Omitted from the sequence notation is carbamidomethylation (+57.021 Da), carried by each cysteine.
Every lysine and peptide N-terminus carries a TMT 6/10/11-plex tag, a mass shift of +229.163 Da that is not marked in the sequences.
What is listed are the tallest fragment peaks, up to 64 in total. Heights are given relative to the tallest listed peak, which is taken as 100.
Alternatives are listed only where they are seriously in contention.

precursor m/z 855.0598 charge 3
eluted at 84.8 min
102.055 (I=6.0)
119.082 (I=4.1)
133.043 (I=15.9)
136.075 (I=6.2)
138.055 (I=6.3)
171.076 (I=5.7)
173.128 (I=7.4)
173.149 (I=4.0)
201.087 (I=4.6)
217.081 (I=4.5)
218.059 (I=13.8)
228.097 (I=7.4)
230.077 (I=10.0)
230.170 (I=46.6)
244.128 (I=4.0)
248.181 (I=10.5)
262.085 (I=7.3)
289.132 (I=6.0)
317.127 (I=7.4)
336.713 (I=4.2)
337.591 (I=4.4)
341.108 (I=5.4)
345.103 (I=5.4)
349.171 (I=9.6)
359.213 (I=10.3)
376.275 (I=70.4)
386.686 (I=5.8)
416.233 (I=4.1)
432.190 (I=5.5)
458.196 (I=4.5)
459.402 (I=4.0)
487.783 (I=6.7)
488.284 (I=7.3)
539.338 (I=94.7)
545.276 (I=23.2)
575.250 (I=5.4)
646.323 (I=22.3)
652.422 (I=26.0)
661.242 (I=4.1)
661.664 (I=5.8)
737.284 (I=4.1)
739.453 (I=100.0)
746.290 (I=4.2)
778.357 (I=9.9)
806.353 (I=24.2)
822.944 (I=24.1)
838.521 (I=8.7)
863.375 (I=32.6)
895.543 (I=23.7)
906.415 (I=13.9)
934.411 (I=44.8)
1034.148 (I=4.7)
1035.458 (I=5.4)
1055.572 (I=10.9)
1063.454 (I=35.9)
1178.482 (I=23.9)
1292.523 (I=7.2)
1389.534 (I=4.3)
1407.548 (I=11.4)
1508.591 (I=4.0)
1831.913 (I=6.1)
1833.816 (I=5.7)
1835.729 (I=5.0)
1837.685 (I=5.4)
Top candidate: EGETCGAEDNDTCGVSLYK (prob. 99%)
PTMs: only the fixed ones
Chemical formula: C99[13C]8H169N25[15N]2O41S2
Error: -1.7 ppm
Bonds covered: 18 of 18
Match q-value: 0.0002
Peak labels:
102.055 → immonium E
133.043 → immonium C(cam)
136.075 → immonium Y
201.087 → int AE
217.081 → int DT
218.059 → int CG
230.077 → int DN
230.170 → tag ion
244.128 → int GVS
262.085 → int TC
317.127 → int CGV
345.103 → int DND
359.213 → b1
376.275 → y1
416.233 → b2
539.338 → y2
545.276 → b3
646.323 → b4
652.422 → y3
739.453 → y4
778.357 → a5
806.353 → b5
838.521 → y5
863.375 → b6
895.543 → y6
906.415 → a7
934.411 → b7
1035.458 → a8
1055.572 → y7
1063.454 → b8
1178.482 → b9
1292.523 → b10
1389.534 → b11-H2O
1407.548 → b11
1508.591 → b12

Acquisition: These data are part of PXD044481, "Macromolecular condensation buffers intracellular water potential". Biological source: Mus musculus. Experimental condition: material: primary lung fibroblasts; tmt channels: control, hypoosmotic, hyperosmotic, low temperature, high temperature (duplicates) mixed in one run. Digest: trypsin. Instrument used: Q Exactive. Fragmentation used: HCD.